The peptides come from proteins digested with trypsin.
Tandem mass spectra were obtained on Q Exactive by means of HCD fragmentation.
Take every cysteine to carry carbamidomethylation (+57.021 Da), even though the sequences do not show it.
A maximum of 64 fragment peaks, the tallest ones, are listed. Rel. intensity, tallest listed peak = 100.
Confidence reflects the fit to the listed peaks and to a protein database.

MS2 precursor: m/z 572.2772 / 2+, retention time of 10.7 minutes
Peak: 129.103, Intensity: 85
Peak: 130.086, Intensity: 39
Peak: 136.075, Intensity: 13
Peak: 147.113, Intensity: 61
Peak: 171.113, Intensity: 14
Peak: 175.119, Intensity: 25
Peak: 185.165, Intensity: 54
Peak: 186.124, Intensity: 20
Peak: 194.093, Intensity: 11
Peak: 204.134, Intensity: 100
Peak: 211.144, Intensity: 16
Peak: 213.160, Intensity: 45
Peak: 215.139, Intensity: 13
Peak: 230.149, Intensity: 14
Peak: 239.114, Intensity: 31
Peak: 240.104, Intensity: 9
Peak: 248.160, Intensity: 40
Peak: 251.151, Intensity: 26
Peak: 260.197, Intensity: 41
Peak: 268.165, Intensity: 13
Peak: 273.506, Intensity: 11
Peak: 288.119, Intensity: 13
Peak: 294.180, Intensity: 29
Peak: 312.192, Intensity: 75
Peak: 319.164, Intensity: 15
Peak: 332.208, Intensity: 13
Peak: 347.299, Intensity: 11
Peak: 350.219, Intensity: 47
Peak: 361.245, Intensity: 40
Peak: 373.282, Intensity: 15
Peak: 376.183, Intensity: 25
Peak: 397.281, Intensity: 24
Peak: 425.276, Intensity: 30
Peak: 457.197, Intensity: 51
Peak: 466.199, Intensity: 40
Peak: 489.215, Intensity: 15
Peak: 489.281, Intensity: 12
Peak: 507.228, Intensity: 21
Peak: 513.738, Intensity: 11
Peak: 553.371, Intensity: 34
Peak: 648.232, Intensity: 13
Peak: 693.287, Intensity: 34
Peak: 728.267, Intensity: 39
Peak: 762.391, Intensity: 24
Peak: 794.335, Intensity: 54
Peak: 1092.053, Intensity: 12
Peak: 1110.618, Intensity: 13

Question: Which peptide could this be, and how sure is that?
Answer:
1) VLHTGEMGDGK (confident, 99%)

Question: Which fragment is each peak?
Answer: {"y1": 147.113, "y2": 204.134, "y3": 319.164, "y4": 376.183, "y5": 507.228, "y7": 693.287, "y8": 794.335, "y9++": 466.199, "b2": 213.160, "b3": 350.219, "y1-H2O": 129.103, "y1-NH3": 130.086, "y2-H2O": 186.124, "y5-H2O": 489.215, "y9-H2O++": 457.197, "y10-H2O++": 513.738, "b3-H2O": 332.208, "a2": 185.165, "int(HT)": 239.114, "int(LH)": 251.151, "int(TGE)": 288.119}

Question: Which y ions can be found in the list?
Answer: y1, y2, y3, y4, y5, y7, y8 and y9.

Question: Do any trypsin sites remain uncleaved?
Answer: No missed sites.

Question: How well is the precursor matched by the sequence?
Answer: The theoretical value, m/z 572.2768, yields a relative error of +0.7 ppm.